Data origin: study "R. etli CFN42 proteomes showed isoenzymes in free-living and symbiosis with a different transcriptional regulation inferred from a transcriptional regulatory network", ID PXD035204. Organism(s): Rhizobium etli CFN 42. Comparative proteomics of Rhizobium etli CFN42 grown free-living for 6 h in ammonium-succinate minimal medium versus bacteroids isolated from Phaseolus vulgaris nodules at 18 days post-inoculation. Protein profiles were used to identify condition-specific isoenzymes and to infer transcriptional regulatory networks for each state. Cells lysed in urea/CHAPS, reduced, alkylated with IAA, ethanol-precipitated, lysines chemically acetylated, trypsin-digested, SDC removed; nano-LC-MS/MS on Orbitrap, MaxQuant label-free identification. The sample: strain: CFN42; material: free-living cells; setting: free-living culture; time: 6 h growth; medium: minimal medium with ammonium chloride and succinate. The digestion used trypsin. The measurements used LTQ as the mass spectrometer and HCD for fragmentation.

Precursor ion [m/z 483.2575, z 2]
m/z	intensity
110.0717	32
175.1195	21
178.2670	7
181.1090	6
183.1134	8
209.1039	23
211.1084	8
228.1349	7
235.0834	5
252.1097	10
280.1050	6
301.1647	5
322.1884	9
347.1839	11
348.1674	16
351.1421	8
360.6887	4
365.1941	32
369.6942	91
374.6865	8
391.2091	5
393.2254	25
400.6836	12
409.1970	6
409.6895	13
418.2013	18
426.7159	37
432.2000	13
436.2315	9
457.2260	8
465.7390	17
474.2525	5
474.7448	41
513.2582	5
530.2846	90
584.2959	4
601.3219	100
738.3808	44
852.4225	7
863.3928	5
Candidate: LNHAHAFR
Confidence: confident
Molecular formula: C43H64N16O10
Precursor mass error: +1.4 ppm
Bonds covered: 7 of 7
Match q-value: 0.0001
From protein: Hypothetical conserved protein (RHE_CH01142, Q2KB37)
Protein positions: 73-80
Taxon: Rhizobium etli
Observed mass: 964.500 Da
What each peak is: 110.07 -> imm(H), 175.12 -> y1, 181.11 -> internal-HA-CO, 209.10 -> internal-HA, 211.11 -> b2-NH3, 228.13 -> b2, 252.11 -> internal-NH, 301.16 -> y5^2+, 322.19 -> y2, 347.18 -> b3-H2O, 348.17 -> b3-NH3, 365.19 -> b3, 369.69 -> y6^2+, 393.23 -> y3, 418.20 -> y7-NH3^2+, 426.72 -> y7^2+, 436.23 -> b4, 474.25 -> precursor-H2O^2+, 474.74 -> precursor-NH3^2+, 513.26 -> y4-NH3, 530.28 -> y4, 584.30 -> y5-NH3, 601.32 -> y5, 738.38 -> y6, 852.42 -> y7